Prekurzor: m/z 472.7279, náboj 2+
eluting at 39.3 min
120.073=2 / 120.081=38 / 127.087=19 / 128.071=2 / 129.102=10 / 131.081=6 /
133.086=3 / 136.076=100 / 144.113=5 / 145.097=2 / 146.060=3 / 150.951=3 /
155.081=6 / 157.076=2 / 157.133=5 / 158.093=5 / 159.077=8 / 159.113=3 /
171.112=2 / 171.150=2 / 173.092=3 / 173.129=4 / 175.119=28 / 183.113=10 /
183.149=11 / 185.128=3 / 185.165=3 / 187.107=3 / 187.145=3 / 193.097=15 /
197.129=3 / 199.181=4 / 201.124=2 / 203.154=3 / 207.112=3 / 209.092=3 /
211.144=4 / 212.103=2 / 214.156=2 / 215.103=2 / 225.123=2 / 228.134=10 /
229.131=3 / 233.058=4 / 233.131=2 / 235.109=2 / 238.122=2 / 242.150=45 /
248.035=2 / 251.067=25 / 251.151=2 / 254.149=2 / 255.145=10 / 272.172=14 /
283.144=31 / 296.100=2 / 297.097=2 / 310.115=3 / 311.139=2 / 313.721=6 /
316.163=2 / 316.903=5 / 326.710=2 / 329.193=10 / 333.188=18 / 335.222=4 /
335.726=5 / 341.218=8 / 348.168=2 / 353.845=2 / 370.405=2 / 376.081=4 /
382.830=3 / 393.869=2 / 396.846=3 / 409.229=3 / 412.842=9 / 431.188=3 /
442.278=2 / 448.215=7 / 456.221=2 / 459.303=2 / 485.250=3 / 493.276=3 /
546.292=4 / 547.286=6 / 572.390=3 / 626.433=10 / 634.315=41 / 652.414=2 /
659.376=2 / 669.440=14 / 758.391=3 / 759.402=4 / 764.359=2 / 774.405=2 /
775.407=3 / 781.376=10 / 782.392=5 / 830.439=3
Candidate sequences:
- YFSVDSAR, 0.99
Modified residues: none
Precursor error: +1.4 ppm
Intensity explained: 44%
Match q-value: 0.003
Observed mass: 943.441 Da
Residues whose order the peaks leave open: S6-A7
Marked peaks: imm F (120.081), SA-28 internal (131.081), imm Y (136.076), y1-17 (158.093), SA internal (159.077), SV-28 internal (159.113), y1 (175.119), SV internal (187.107), FS-28 internal (207.112), VD internal (215.103), y2-17 (229.131), FS internal (235.109), a2 (283.144), b2 (311.139), y3-17 (316.163), y3 (333.188), y4-17 (431.188), y4 (448.215), y5 (547.286), y6 (634.315), y7-17 (764.359), y7 (781.376)

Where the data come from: Proteolysis: trypsin.